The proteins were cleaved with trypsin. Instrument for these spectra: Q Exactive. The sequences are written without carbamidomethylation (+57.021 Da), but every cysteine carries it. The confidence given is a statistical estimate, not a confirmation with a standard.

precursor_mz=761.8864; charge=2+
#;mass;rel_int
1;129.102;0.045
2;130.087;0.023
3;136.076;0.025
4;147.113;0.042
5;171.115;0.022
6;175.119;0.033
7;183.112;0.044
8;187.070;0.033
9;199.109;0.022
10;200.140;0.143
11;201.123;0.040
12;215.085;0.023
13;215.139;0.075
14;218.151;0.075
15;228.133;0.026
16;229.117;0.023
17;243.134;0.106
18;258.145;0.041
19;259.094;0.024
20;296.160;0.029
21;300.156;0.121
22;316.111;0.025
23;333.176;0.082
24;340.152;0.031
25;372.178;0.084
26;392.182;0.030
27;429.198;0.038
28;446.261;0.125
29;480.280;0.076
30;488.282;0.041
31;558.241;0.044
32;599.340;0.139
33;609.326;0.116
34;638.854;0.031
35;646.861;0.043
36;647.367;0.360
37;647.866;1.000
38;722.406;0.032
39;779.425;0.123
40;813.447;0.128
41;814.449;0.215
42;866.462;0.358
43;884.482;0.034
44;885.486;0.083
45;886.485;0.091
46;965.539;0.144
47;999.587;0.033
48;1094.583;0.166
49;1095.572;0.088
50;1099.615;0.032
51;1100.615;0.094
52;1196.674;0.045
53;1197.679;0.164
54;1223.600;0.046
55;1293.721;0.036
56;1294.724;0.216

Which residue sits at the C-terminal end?
K (lysine).

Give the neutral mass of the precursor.
The value is 1521.758 Da, the product of (m/z − 1.00728) and 2.

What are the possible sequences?
ADLEEVSGLYLDAK
Confidence: almost certain

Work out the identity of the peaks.
y1 at 147.113; y2 at 218.151; y3 at 333.176; y4 at 446.261; y5 at 609.326; y6 at 722.406; y7 at 779.425; y8 at 866.462; y9 at 965.539; y10 at 1094.583; y11 at 1223.600; b2 at 187.070; b3 at 300.156; b4 at 429.198; b5 at 558.241; y1-H2O at 129.102; y1-NH3 at 130.087; y2-H2O at 200.140; y2-NH3 at 201.123; internal SGL at 258.145; internal LEE at 372.178; internal YLD at 392.182; immonium Y at 136.076